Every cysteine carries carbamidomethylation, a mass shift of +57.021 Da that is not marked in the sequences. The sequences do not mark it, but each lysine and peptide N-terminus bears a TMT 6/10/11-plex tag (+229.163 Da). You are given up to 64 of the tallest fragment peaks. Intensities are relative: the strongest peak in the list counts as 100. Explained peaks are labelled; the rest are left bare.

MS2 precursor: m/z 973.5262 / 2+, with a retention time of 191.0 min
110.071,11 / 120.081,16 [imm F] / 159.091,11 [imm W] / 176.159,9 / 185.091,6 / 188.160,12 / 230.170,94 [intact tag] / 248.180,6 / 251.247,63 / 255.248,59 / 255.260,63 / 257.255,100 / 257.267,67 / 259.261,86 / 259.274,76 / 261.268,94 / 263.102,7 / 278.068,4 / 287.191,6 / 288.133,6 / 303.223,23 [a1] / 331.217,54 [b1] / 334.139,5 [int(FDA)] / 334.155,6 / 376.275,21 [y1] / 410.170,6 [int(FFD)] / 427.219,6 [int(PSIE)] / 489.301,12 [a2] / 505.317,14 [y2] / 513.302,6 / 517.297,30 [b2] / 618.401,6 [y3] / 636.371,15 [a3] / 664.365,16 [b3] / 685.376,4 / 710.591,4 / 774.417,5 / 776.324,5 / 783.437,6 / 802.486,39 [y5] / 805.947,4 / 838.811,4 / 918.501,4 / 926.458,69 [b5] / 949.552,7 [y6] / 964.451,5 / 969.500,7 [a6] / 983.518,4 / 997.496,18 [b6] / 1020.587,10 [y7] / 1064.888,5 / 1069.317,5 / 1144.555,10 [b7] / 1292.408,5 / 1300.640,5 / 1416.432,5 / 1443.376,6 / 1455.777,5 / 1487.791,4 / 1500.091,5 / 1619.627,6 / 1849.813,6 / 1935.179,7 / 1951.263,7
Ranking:
#1 TWFFDAFPSIEK: 99%
PTMs: only the fixed ones | Elemental formula: C90[13C]8H138N16[15N]2O23 | Calculated monoisotopic mass: 1945.0391 Da | Bond coverage: 9 of 11 | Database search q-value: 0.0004 | Protein: Protein ABHD13 (MGAL_10B031249, A0A8B6H247) | Protein's organism: Mytilus galloprovincialis | Observed mass: 1945.038 Da | Order taken from the database: F4-D5, P8-S9

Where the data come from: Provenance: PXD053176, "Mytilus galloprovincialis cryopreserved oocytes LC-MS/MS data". Sample: Mytilus galloprovincialis. The sample: material: oocytes; multiplexed conditions: seawater control, DMSO 1.5 M, ethylene glycol 1.5 M, each cryoprotectant with flash freezing or monitored slow freezing; fraction: 8. Proteolytic enzyme: trypsin. The instrument in this experiment was LTQ Orbitrap Elite.